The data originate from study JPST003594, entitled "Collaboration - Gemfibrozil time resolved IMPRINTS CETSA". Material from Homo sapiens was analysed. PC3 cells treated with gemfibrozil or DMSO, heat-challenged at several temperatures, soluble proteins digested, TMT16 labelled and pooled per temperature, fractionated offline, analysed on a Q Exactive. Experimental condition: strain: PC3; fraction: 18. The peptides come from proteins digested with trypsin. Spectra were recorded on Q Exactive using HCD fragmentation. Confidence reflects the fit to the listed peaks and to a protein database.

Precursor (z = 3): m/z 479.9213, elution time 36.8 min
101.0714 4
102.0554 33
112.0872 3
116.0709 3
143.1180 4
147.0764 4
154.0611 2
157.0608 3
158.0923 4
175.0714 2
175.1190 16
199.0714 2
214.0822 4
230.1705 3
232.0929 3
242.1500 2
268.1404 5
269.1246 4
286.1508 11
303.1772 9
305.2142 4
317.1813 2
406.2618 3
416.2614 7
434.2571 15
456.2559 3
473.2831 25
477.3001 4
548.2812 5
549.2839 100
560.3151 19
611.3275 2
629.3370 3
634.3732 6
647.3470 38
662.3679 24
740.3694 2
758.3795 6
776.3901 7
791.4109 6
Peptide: [+304.2071]-EDLESSGLQR - 99%
Mods: a TMTpro tag on the N-terminus | Calculated mass: 1436.7432 Da | Cleavages seen: 9 of 9 | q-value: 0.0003 | Organism: Homo sapiens | Neutral mass: 1436.742 Da
Fragment annotation:
- immonium Q, 101.0714
- immonium E, 102.0554
- immonium R-NH3, 112.0872
- internal SS-CO, 147.0764
- internal SS-H2O, 157.0608
- y1-NH3, 158.0923
- internal SS, 175.0714
- y1, 175.1190
- internal SSG-H2O, 214.0822
- internal SSG, 232.0929
- internal LQ, 242.1500
- y2-NH3, 286.1508
- y2, 303.1772
- cleaved tag, 305.2142
- a1, 406.2618
- y3, 416.2614
- b1, 434.2571
- y4-NH3, 456.2559
- y4, 473.2831
- b2, 549.2839
- y5, 560.3151
- y6-H2O, 629.3370
- a3, 634.3732
- y6, 647.3470
- b3, 662.3679
- y7-H2O, 758.3795
- y7, 776.3901
- b4, 791.4109